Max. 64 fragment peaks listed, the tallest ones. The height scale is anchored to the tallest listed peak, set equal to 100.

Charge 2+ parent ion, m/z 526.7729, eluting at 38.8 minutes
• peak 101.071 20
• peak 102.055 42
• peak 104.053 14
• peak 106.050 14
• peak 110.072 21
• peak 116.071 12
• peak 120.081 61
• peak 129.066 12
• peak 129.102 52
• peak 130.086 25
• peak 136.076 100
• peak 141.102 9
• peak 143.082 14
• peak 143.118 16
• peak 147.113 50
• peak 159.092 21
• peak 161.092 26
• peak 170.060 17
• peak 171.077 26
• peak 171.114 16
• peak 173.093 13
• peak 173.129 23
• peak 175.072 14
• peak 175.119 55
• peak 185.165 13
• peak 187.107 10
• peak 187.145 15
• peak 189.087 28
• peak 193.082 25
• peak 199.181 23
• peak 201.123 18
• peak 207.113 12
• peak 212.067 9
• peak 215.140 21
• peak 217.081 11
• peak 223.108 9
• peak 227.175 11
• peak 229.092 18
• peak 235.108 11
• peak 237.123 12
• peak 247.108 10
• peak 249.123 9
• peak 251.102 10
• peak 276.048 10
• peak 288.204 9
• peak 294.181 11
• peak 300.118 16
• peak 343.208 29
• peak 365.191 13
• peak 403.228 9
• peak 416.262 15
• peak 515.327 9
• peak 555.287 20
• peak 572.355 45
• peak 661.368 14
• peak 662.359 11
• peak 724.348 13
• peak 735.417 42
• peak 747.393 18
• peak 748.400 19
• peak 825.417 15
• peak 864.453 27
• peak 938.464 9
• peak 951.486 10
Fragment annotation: 101.071 is imm(Q), 102.055 is imm(E), 136.076 is imm(Y), 161.092 is a2, 171.077 is b2-H2O, 175.119 is y1, 189.087 is b2, 288.204 is y2, 300.118 is b3-H2O, 416.262 is y3, 515.327 is y4, 572.355 is y5, 735.417 is y6, 864.453 is y7, 951.486 is y8
Rank 1: TSEYGVQLR (prob. 0.99)
Mods: none
Elemental formula: C45H73N13O16
Monoisotopic mass: 1051.5298 Da
Error: +1.4 ppm
Bond coverage: 8 of 8
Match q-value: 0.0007
Residues whose order the peaks leave open: none

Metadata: Digest: trypsin. Fragment ions were generated by HCD.